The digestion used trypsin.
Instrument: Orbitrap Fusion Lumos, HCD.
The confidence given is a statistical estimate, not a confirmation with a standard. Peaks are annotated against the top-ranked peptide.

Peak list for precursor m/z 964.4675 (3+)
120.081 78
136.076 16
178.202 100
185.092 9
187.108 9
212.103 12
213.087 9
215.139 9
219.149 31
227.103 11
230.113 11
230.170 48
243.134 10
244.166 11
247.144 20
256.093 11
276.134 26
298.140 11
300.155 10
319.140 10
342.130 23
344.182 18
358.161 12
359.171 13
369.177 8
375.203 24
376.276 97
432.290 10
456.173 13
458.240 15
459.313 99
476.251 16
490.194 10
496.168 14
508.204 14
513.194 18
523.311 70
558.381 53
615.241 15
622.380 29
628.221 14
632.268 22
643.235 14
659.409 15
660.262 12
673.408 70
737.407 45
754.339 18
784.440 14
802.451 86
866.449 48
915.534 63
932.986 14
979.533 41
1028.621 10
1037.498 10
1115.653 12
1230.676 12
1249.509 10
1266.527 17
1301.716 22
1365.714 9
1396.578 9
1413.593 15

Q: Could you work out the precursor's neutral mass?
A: Computed: 2890.381 Da. Method: (m/z − 1.00728) × 3.

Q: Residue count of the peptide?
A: It has 23 residues.

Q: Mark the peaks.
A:
376.276: y1+
523.311: y2+
622.380: y3+
737.407: y4+
866.449: y5+
979.533: y6+
1365.714: y10+
247.144: b2+
375.203: b3+
476.251: b4+
754.339: b6+
1266.527: b11+
1413.593: b12+
459.313: y2-CH4SO+
558.381: y3-CH4SO+
673.408: y4-CH4SO+
802.451: y5-CH4SO+
915.534: y6-CH4SO+
1028.621: y7-CH4SO+
1115.653: y8-CH4SO+
1230.676: y9-CH4SO+
1301.716: y10-CH4SO+
458.240: b4-H2O+
1249.509: b11-NH3+
1396.578: b12-NH3+
219.149: a2+
300.155: int. IAD
319.140: int. NGF
342.130: int. DPE
358.161: int. LED
456.173: int. PEDN
508.204: int. QTYD
513.194: int. PEDNG
660.262: int. PEDNGF
120.081: imm F
136.076: imm Y
230.170: whole tag

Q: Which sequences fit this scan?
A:
- VFQTYDPEDNGFIADSLLEDVM[Oxidation]K[TMT6plex] - confident

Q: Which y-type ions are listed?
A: y1, y2, y3, y4, y5, y6 and y10.